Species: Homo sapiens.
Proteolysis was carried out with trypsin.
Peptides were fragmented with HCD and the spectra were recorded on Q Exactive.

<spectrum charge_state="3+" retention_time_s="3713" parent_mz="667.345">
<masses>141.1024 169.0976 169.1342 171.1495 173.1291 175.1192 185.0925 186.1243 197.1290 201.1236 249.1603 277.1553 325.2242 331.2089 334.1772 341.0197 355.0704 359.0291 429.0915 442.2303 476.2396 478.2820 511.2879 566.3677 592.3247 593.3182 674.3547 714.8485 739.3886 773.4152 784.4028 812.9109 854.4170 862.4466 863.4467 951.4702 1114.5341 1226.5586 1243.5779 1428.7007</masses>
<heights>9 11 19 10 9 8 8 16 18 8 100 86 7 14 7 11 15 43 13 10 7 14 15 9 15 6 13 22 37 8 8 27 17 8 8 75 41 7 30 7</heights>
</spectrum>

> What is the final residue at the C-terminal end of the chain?
The residue is arginine (R).

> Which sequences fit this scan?
- LYVPVK[+57.0215]EYPDFNFVGR [highly likely, 85%]

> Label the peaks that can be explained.
internal VP-CO = 169.1342 | y1 = 175.1192 | internal VP = 197.1290 | a2 = 249.1603 | b2 = 277.1553 | y3 = 331.2089 | y8 2+ = 476.2396 | y4 = 478.2820 | internal PVK[+57.0215]E = 511.2879 | y5 = 592.3247 | internal PVK[+57.0215]EY = 674.3547 | y11 2+ = 714.8485 | y6 = 739.3886 | y13 2+ = 812.9109 | y7 = 854.4170 | y14 2+ = 862.4466 | y8 = 951.4702 | y9 = 1114.5341 | y10-NH3 = 1226.5586 | y10 = 1243.5779 | y11 = 1428.7007

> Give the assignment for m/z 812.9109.
It is y13 2+ at m/z 812.9109: the last 13 residues (PVKEYPDFNFVGR), charge 2+.

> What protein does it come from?
KH domain-containing RNA-binding protein QKI (QKI, Q96PU8), residues 86 to 101.